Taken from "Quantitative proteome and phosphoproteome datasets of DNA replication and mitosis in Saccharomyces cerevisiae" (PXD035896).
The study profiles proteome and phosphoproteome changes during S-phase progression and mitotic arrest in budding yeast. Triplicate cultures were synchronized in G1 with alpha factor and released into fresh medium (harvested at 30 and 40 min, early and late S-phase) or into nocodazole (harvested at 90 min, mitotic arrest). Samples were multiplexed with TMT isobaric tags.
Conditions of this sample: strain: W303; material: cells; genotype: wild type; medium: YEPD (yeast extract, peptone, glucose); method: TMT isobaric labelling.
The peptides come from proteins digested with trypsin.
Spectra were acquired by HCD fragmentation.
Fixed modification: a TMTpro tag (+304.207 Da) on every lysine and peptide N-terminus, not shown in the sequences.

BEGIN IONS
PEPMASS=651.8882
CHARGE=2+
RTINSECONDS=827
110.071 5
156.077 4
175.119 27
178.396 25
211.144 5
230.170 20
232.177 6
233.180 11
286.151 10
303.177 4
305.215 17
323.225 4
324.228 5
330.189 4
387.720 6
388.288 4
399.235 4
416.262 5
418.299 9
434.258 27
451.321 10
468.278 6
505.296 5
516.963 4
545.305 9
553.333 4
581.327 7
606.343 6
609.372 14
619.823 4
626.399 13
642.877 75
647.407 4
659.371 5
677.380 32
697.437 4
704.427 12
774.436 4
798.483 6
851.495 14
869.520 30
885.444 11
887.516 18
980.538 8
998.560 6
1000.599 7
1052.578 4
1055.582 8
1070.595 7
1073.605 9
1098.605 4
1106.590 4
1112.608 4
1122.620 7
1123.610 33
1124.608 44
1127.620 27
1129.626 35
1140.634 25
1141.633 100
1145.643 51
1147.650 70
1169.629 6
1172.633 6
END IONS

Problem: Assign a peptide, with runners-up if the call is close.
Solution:
  EATAPLIQR - 0.99

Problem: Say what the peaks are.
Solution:
* 175.119 = y1
* 286.151 = y2-17
* 303.177 = y2
* 305.215 = cleaved tag
* 324.228 = internal PLI
* 399.235 = y3-17
* 416.262 = y3
* 434.258 = b1
* 505.296 = b2
* 606.343 = b3
* 609.372 = y5-17
* 626.399 = y5
* 659.371 = b4-18
* 677.380 = b4
* 697.437 = y6
* 774.436 = b5
* 798.483 = y7
* 869.520 = y8
* 887.516 = b6
* 1000.599 = b7

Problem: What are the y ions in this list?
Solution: y1, y2, y3, y5, y6, y7 and y8.

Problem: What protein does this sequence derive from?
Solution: 26S proteasome regulatory subunit RPN8 (RPN8, Q08723), residues 325 to 333.

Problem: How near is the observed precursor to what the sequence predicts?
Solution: Error in ppm: -0.7 (calculated m/z 651.8887).

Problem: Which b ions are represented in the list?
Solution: b1, b2, b3, b4, b5, b6 and b7.